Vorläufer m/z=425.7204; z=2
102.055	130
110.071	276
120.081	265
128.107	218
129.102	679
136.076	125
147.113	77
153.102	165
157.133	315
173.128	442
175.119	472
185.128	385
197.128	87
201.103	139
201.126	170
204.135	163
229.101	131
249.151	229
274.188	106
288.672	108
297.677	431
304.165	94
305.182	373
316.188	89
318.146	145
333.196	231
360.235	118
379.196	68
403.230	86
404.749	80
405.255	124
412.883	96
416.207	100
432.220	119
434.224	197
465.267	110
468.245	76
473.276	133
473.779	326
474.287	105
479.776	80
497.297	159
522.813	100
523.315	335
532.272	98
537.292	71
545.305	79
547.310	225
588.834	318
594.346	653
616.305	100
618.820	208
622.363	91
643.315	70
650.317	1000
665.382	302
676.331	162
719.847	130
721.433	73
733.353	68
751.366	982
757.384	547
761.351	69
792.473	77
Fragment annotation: 147.113 -> y1 +K, 204.135 -> y2 +G, 305.182 -> y3 +T, 434.224 -> y4 +E, 547.310 -> y5 +L, 650.317 -> y6 +C, 751.366 -> y7 +T, 201.126 -> b2 +VT, 129.102 -> y1-H2O, 733.353 -> y7-H2O, 173.128 -> a2, 318.146 -> internal TCL, 102.055 -> imm. E
Putative IDs: {"VTCLETGK": "confident, 99%"}
Modifications: none; Chemical formula: C35H63N9O13S; Calculated mass: 849.4266 Da; Cleavages seen: 7 of 7; Protein match: Probable endolytic peptidoglycan transglycosylase RlpA (rlpA, B2UQM0); Residues whose order the peaks leave open: none

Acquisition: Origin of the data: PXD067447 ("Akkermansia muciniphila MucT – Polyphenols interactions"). Sample: Akkermansia muciniphila ATCC BAA-835. Sample details: strain: MucT (ATCC BAA-835); material: cells; medium: basal medium; treatment: vehicle control; time: 21 h. The digestion used trypsin. Acquisition: HCD on Orbitrap Exploris 480.